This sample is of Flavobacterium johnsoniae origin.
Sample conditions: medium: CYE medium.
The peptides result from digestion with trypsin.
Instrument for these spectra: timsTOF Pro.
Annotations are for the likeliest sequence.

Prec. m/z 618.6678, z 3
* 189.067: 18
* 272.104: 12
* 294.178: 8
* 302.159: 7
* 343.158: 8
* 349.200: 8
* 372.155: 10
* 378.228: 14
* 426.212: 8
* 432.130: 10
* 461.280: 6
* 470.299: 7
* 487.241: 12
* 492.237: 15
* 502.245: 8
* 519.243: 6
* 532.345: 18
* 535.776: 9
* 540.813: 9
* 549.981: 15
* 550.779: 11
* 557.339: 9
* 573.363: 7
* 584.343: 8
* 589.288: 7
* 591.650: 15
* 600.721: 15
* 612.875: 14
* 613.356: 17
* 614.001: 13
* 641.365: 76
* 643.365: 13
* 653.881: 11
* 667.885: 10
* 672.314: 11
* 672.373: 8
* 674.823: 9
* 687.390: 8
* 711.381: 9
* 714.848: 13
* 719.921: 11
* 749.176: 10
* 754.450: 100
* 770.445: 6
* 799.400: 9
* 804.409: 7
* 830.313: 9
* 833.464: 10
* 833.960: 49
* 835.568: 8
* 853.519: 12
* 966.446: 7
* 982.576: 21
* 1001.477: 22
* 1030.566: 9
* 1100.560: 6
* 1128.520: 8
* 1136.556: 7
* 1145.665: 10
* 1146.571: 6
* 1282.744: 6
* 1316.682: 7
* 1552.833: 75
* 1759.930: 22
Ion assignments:
294.178 → y2 +FK
641.365 → y5 +SFL
754.450 → y6 +I
853.519 → y7 +V
982.576 → y8 +E
1552.833 → y13
833.464 → y14^2 +L
189.067 → b2 +GM
1001.477 → b9
1100.560 → b10 +V
550.779 → b10^2
653.881 → y11-NH3^2
492.237 → b9-H2O^2
470.299 → internal-KEVI
Matches:
1. GMLDNVNKEVISFLFK, 90%
Modifications: none; Chemical formula: C85H136N20O24S; Mass error: +3.2 ppm; Intensity explained: 42%; Cleavages seen: 7 of 15; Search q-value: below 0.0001; Protein: Protein translocase subunit SecA (secA, A0A1M5JL05); Position in protein: 1002-1017; Measured neutral mass: 1852.982 Da; Residues the ladder does not order: G1-M2, D4-K8, S12-L14, F15-K16